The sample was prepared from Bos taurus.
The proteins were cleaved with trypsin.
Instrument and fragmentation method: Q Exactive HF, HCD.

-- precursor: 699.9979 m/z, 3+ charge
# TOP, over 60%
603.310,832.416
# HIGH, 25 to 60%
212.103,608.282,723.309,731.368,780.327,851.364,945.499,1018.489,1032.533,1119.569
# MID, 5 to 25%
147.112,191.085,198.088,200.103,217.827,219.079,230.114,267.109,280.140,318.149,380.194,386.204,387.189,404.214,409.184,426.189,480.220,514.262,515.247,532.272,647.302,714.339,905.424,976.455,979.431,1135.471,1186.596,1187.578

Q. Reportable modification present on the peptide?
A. No modifications to list.

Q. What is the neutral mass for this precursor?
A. It comes to 2096.972 Da, via (m/z − 1.00728) × 3.

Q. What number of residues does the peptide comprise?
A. Number of residues: 20.

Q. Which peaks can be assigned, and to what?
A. y1 +K 147.112 | y3 +QE 404.214 | y4 +Q 532.272 | y5 +A 603.310 | y6 +Q 731.368 | y7 +T 832.416 | y8 +L 945.499 | y9 +S 1032.533 | y10 +S 1119.569 | b3 +AAH 280.140 | b4 +E 409.184 | b5 +A 480.220 | b6 +Q 608.282 | b7 +D 723.309 | b8 +G 780.327 | b9 +A 851.364 | b9++ 426.189 | b10 +Q 979.431 | y3-H2O 386.204 | y3-NH3 387.189 | y4-H2O 514.262 | y4-NH3 515.247 | y6-NH3 714.339 | b12-H2O 1135.471 | int. AQ 200.103 | int. TQ-H2O 212.103 | int. TQ 230.114 | int. HE 267.109

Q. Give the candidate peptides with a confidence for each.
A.
#1 AAHEAQDGAQSSLTQAQQEK, 0.99

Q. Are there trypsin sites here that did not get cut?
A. None present.

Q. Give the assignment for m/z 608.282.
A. At m/z 608.282 the ion is b6, which denotes the first 6 residues (AAHEAQ), charge 1+.